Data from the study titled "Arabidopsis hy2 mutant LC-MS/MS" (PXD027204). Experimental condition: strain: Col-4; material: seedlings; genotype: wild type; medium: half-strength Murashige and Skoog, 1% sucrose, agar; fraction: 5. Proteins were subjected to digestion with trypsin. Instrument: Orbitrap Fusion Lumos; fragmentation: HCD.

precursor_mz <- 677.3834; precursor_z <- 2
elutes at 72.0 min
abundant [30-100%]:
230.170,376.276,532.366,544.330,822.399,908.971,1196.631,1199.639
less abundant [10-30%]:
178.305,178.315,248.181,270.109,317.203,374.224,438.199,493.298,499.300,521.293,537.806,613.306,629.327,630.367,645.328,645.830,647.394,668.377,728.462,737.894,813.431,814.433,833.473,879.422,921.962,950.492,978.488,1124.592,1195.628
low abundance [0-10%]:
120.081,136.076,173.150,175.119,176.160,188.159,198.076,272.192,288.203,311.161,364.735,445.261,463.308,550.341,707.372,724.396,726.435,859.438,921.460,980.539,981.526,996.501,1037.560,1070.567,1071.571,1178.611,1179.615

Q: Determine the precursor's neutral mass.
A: The m/z less the proton mass (1.00728), all multiplied by 2, is 1352.752 Da.

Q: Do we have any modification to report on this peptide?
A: Modified: yes (a TMT 6/10/11-plex tag on the N-terminus and a TMT 6/10/11-plex tag on K8).

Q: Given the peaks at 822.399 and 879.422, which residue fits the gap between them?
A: The gap amounts to 57.023; the matching residue is glycine (G) at residue mass 57.021.

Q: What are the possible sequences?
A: (tmt)-SGFWDGVK(tmt) (confidence 99%)

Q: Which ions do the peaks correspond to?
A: intact tag (230.17) | y3 (532.37) | b5 (822.40) | y1 (376.28) | b3 (521.29) | y4 (647.39) | y5 (833.47) | p-H2O++ (668.38) | a3 (493.30) | b7 (978.49) | b1 (317.20) | b6 (879.42) | y4-NH3 (630.37) | a7 (950.49) | b2 (374.22) | y7 (1037.56) | b4 (707.37) | imm. F (120.08) | y6 (980.54)

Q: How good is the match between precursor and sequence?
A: m/z calculated: 677.3820. Resulting error: +2.1 ppm.

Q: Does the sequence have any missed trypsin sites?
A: No missed sites.

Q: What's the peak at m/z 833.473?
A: The peak at m/z 833.473 belongs to y5, i.e. the last 5 residues (WDGVK), charge 1+.

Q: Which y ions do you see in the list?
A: y1, y3, y4, y5, y6 and y7.